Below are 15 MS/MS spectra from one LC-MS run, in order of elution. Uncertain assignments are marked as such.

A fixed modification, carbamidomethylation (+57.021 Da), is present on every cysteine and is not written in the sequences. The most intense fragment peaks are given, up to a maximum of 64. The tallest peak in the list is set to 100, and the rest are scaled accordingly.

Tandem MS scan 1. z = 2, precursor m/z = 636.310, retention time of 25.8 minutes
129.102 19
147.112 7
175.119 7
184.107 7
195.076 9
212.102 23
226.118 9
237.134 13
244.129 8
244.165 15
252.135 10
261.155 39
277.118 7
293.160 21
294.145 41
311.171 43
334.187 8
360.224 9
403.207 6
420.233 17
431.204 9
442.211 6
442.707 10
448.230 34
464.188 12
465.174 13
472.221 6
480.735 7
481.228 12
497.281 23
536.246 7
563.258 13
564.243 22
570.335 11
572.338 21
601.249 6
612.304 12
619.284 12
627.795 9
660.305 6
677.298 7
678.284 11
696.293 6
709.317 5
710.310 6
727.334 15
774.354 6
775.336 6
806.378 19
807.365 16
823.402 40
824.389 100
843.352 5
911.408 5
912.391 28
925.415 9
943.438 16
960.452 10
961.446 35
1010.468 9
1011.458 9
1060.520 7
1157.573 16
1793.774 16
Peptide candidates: {"NPVHPN[Deamidated]DHVNK": 0.98}
Fragment ions: [(824.389, "y7"), (311.171, "b3"), (294.145, "b3-NH3"), (261.155, "y2"), (961.446, "y8"), (448.230, "b4"), (912.391, "b8"), (212.102, "b2"), (497.281, "y4"), (564.243, "int PN[Deamidated]DHV"), (293.160, "b3-H2O"), (129.102, "y1-H2O"), (806.378, "y7-H2O"), (420.233, "a4"), (807.365, "y7-NH3"), (943.438, "y8-H2O"), (1157.573, "y10"), (727.334, "y6"), (563.258, "b10(2+)"), (465.174, "int HPN[Deamidated]D"), (237.134, "int VH"), (481.228, "y8(2+)"), (612.304, "y5"), (678.284, "int PN[Deamidated]DHVN"), (627.795, "precursor-NH3(2+)"), (431.204, "b4-NH3"), (1011.458, "b9"), (195.076, "b2-NH3"), (360.224, "y3"), (244.129, "y2-NH3"), (334.187, "int PVH"), (147.112, "y1"), (1060.520, "y9"), (184.107, "a2"), (472.221, "y8-H2O(2+)"), (775.336, "b7"), (660.305, "b6"), (710.310, "y6-NH3"), (709.317, "y6-H2O")]

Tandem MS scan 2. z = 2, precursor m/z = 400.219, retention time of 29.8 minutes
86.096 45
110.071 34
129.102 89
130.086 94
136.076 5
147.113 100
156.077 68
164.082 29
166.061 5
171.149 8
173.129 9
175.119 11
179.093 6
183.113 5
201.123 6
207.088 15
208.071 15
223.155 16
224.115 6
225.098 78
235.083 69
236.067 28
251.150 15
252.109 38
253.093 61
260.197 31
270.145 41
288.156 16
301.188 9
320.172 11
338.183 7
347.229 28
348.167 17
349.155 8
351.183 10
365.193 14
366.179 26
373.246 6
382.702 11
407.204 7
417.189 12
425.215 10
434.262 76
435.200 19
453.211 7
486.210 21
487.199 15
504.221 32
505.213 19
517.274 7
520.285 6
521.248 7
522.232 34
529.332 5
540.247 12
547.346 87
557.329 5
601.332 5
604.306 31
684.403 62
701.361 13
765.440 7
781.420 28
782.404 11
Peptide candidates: {"DHISSIK": 0.40, "DHISISK": 0.30, "SHLDSLK": 0.05}
Fragment ions (best match): [(147.113, "y1"), (130.086, "y1-NH3"), (129.102, "y1-H2O"), (547.346, "y5"), (225.098, "a2"), (434.262, "y4"), (235.083, "b2-H2O"), (684.403, "y6"), (253.093, "b2"), (86.096, "immonium L/I"), (270.145, "int ISS-H2O"), (110.071, "immonium H"), (522.232, "b5-H2O"), (260.197, "y2"), (347.229, "y3"), (366.179, "b3"), (435.200, "b4-H2O"), (348.167, "b3-H2O"), (223.155, "int HI-CO"), (288.156, "int ISS"), (251.150, "int HI"), (540.247, "b5"), (425.215, "a4"), (173.129, "int IS-CO"), (338.183, "a3"), (453.211, "b4"), (201.123, "int IS"), (183.113, "int IS-H2O"), (529.332, "y5-H2O")]

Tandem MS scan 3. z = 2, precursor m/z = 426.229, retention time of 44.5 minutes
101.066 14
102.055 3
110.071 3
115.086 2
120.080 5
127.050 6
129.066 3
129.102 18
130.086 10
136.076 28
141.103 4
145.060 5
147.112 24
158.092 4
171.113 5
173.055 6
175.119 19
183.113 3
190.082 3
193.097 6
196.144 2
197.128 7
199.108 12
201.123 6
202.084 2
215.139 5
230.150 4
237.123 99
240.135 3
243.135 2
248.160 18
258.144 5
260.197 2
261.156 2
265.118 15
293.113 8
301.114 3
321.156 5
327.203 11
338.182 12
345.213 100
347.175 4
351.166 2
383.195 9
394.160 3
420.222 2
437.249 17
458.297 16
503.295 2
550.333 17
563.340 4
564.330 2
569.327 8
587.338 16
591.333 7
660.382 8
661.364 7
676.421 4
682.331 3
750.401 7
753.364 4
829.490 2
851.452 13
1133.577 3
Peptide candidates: {"DGQLYVR isolated at M+1": 0.55, "DGQLVYR isolated at M+1": 0.05}
Two adjacent residues could be the other way round.
Fragment ions (best match): [(136.076, "immonium Y"), (175.119, "y1"), (437.249, "y3"), (550.333, "y4"), (661.364, "y5-NH3"), (173.055, "b2"), (145.060, "a2"), (158.092, "y1-NH3"), (301.114, "b3"), (420.222, "y3-NH3")]

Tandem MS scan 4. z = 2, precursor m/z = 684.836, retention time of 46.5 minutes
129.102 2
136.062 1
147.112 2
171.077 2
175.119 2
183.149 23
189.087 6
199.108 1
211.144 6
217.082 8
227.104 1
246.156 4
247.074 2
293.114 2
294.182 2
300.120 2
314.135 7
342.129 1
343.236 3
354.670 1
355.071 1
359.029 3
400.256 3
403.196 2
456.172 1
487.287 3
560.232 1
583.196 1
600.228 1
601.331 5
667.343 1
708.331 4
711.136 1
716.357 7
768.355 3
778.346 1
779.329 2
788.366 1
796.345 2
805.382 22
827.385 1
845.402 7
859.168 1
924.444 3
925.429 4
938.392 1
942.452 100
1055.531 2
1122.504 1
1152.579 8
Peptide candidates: no peptide assigned

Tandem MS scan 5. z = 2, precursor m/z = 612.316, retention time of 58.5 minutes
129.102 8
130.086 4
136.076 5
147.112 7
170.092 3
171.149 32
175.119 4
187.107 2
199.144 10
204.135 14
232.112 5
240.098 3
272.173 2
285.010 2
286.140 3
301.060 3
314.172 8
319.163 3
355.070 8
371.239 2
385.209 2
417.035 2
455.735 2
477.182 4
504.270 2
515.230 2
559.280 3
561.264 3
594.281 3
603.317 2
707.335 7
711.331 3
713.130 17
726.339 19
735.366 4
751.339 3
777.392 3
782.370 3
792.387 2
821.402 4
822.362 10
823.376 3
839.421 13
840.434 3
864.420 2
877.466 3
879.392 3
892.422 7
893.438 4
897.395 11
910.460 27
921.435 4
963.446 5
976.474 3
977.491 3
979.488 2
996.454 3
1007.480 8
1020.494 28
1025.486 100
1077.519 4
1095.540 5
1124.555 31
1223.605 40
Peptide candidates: no confident match

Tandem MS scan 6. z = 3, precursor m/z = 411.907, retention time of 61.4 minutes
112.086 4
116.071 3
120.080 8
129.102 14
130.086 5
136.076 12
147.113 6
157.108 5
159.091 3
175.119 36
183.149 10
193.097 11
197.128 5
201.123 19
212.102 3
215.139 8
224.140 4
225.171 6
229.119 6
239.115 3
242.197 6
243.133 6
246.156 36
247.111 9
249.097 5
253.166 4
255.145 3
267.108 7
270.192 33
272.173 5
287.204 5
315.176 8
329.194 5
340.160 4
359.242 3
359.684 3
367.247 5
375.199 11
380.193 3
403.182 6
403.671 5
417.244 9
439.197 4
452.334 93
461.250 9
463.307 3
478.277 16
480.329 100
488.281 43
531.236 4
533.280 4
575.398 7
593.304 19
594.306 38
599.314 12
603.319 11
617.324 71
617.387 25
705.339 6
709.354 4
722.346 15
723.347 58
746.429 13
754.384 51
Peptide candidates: no peptide assigned

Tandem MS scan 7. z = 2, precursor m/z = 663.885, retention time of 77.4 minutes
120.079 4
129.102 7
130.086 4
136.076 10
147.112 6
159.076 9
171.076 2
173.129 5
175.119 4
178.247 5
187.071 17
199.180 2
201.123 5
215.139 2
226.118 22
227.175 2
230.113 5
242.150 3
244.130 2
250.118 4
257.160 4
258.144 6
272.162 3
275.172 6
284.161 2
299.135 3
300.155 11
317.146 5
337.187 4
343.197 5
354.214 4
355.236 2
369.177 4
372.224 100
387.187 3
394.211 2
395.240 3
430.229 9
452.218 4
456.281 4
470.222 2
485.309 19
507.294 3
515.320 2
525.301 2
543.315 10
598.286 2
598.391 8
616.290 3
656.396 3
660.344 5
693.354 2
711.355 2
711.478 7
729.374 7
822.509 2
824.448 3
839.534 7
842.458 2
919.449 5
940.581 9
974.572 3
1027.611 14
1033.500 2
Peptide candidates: not identified

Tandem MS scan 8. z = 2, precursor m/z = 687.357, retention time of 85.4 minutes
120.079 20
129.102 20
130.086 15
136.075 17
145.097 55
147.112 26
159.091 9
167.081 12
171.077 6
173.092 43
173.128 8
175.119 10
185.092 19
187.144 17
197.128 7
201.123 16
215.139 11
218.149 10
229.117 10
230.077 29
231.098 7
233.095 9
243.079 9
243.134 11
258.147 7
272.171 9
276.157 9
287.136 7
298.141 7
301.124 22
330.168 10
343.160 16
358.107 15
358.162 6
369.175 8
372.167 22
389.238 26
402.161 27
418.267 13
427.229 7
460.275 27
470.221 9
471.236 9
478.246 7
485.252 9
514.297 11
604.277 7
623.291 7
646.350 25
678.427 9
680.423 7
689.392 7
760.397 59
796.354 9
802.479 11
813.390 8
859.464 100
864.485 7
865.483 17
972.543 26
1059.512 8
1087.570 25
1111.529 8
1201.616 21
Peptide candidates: unassigned

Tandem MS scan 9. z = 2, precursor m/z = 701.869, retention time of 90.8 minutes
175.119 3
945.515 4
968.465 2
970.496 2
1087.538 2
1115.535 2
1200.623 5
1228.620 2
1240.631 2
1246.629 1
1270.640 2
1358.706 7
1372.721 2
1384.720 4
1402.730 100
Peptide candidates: {"LDIDPATITWTR isolated at M+1": 0.55}
Fragment ions: [(945.515, "y8"), (175.119, "y1"), (1270.640, "y11-H2O")]

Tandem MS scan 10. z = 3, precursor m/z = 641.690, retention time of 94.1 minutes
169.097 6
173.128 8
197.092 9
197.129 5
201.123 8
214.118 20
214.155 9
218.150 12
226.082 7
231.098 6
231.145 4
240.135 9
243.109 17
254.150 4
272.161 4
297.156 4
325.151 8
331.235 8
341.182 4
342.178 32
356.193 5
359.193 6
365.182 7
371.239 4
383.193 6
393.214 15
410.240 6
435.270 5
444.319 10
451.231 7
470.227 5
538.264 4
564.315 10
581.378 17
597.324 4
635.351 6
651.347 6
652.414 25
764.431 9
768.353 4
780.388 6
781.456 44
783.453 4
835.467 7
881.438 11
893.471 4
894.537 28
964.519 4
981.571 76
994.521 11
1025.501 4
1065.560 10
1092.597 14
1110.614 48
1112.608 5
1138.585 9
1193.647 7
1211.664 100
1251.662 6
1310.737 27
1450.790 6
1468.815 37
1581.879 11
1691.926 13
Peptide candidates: unidentified

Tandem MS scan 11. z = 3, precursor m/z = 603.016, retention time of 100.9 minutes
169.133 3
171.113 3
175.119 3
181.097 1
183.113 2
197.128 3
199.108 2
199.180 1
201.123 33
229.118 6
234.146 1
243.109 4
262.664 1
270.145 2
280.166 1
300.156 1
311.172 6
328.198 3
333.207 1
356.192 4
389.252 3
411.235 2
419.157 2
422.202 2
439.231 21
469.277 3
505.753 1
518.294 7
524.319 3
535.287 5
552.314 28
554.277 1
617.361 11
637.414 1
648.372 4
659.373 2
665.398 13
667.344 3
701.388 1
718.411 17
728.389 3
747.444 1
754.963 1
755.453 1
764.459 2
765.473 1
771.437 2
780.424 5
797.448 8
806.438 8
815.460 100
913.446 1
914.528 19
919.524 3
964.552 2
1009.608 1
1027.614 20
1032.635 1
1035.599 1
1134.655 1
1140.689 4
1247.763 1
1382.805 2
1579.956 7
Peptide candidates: {"DIPVNQIIVPTVE[Methyl]TVR": 0.45, "DIPVNQIIVPTVETVR[Methyl]": 0.10}
Too few site-determining ions to place the modification firmly.
Fragment ions (best match): [(815.460, "y7"), (201.123, "a2"), (552.314, "int PVNQI"), (439.231, "int PVNQ"), (1027.614, "y9"), (914.528, "y8"), (718.411, "y6"), (665.398, "int PVNQII"), (617.361, "y5"), (797.448, "y7-H2O"), (518.294, "y4"), (311.172, "int PVN"), (229.118, "b2"), (780.424, "b7"), (1140.689, "y10"), (243.109, "int NQ"), (356.192, "int NQI"), (175.119, "y1"), (667.344, "b6"), (197.128, "int PV"), (169.133, "int PV-CO"), (171.113, "int PT-CO"), (469.277, "int NQII"), (199.108, "int PT"), (1382.805, "y12"), (701.388, "y6-NH3"), (181.097, "int PT-H2O"), (1009.608, "y9-H2O")]

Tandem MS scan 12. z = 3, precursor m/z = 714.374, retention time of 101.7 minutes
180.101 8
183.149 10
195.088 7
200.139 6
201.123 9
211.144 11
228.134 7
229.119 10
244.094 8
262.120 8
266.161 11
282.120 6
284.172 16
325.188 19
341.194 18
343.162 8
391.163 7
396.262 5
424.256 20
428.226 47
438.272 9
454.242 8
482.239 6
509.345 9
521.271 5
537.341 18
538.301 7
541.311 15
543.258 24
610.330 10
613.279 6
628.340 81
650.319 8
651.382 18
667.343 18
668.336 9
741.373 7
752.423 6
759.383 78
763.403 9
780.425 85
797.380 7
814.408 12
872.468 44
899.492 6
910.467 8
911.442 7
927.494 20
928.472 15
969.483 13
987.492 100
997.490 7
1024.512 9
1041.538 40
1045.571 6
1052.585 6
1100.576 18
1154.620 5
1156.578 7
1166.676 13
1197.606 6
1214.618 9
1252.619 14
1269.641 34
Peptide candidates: {"IPMNVNE[Methyl]SK[Methyl]IDLMSISGHK": 0.80}
Fragment ions: [(987.492, "y9"), (628.340, "y6"), (759.383, "y7"), (428.226, "y4"), (872.468, "y8"), (1041.538, "b9"), (1269.641, "b11"), (1100.576, "y10"), (341.194, "y3"), (284.172, "y2"), (541.311, "y5"), (1252.619, "b11-NH3"), (969.483, "y9-H2O"), (266.161, "y2-H2O"), (211.144, "b2"), (610.330, "y6-H2O"), (229.119, "int ID"), (183.149, "a2"), (1024.512, "b9-NH3"), (201.123, "int SI"), (195.088, "int GH"), (741.373, "y7-H2O"), (282.120, "int SGH"), (521.271, "b9(2+)"), (1154.620, "b10")]

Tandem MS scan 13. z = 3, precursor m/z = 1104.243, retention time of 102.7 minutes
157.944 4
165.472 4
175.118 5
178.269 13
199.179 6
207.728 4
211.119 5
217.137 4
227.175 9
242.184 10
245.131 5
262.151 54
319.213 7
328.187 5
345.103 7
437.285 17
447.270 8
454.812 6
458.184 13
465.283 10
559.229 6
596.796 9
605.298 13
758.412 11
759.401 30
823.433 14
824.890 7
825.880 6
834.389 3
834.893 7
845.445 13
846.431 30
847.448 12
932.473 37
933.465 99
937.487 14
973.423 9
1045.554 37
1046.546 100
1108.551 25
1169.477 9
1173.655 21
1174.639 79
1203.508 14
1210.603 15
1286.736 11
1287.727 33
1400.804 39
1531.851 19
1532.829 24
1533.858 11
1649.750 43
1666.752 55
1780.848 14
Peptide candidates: {"IITHPNFNGNTLDNDIMLIKLSSPATLN[Deamidated]SR": 0.98}
Fragment ions: [(1046.546, "y10"), (933.465, "y9"), (1174.639, "y11"), (262.151, "y2"), (1649.750, "b15-NH3"), (1400.804, "y13"), (1287.727, "y12"), (846.431, "y8"), (759.401, "y7"), (1108.551, "b10"), (1531.851, "y14"), (437.285, "a4"), (823.433, "b7"), (937.487, "b8"), (458.184, "int LDND"), (605.298, "b11(2+)"), (242.184, "int IK"), (465.283, "b4"), (596.796, "b11-NH3(2+)"), (227.175, "b2"), (447.270, "b4-H2O"), (824.890, "b15-H2O(2+)"), (345.103, "int DND"), (199.179, "a2"), (175.118, "y1"), (245.131, "int IM"), (217.137, "int IM-CO")]

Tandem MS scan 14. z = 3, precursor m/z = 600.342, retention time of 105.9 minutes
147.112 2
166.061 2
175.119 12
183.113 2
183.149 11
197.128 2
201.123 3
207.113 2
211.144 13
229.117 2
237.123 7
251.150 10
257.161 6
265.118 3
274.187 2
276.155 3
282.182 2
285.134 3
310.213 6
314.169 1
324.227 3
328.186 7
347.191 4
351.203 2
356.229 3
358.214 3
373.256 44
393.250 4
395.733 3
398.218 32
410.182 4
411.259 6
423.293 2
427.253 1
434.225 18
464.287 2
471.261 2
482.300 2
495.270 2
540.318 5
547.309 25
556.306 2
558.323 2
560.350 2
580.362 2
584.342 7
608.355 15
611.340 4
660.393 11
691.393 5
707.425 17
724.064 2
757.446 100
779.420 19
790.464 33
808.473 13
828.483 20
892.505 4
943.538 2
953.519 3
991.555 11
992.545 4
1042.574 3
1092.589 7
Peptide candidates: no peptide assigned

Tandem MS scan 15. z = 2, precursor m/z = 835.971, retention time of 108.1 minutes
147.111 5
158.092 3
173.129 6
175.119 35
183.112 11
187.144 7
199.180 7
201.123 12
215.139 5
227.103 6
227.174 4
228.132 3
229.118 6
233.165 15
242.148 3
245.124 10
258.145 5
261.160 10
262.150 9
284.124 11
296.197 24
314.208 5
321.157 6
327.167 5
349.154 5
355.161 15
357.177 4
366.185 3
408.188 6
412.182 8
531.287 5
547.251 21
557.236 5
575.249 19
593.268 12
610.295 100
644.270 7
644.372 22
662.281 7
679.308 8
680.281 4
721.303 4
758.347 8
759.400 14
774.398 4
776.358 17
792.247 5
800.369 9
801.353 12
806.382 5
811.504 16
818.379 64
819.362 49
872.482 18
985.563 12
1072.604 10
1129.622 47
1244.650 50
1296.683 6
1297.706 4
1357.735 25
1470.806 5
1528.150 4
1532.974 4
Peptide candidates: unassigned

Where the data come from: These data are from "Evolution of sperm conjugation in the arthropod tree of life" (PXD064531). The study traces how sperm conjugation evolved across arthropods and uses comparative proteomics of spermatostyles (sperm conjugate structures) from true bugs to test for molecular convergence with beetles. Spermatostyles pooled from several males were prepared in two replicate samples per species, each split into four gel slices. The sample: organism: Lepyronia quadrangularis; material: spermatostyles (pooled from several males); extract: SDS-PAGE gel slice, in-gel tryptic digest; fraction: gel slice 2. Digested with trypsin. Analysis was carried out on Orbitrap Fusion Lumos.